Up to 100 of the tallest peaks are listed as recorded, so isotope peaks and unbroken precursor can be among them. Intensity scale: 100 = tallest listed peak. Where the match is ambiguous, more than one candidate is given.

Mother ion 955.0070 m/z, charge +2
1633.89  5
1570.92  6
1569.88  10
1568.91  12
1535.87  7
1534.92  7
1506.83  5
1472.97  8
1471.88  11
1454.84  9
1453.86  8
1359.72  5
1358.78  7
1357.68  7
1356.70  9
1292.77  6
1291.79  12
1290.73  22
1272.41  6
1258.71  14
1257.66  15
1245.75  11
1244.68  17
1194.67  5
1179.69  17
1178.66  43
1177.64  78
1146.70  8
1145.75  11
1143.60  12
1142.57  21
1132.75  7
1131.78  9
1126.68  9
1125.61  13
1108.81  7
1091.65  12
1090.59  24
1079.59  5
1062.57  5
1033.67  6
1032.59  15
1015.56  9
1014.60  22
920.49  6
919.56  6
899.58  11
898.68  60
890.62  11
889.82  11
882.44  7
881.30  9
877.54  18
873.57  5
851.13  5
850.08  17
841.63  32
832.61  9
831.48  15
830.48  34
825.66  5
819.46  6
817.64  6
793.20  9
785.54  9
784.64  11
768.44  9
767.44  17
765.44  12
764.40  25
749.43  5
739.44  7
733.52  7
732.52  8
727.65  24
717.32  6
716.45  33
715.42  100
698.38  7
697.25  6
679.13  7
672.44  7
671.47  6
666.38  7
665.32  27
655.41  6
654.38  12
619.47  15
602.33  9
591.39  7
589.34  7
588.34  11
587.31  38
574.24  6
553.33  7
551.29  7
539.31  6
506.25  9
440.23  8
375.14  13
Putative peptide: NLIDYISFIDKPDSIR
Probability: 99%
Molecular formula: C87H137N21O27
Matched intensity: 45%
Bond coverage: 10 of 15
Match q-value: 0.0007
Protein match: Lipoprotein (mhp378, Q600S6)
Protein positions: 339-354
Observed mass: 1907.999 Da
Order not shown by the fragments: N1-L2, F8-I9, P12-D13, S14-R16
Interpreted peaks:
y3	375.14
y5	587.31
y5 13C	588.34
a5	591.39
b5-NH3	602.33
b5	619.47
y6-NH3	698.38
y6	715.42
y6 13C	716.45
y12++	727.65
b6	732.52
b7	819.46
y7	830.48
y7 13C	831.48
y14++	841.63
b9-NH3	1062.57
b9	1079.59
y9	1090.59
y9 13C	1091.65
y10	1177.64
y10 13C	1178.66
b10	1194.67
y11	1290.73
y11 13C	1291.79
y12	1453.86
a13	1506.83
b13	1534.92
b13 13C	1535.87
y13	1568.91
y13 13C	1569.88

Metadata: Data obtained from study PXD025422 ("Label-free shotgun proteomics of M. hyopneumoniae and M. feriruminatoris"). Species in the dataset: Mesomycoplasma hyopneumoniae 232 and Mycoplasma feriruminatoris. Conditions of this sample: strain: 232; material: cells; medium: Hayflick medium without glucose with 0.5% sodium pyruvate; time: 48 h growth. Digestion enzyme: trypsin. Note that the data were acquired on LTQ Orbitrap Velos with CID fragmentation. Expect fragment mass errors of up to 0.5 m/z.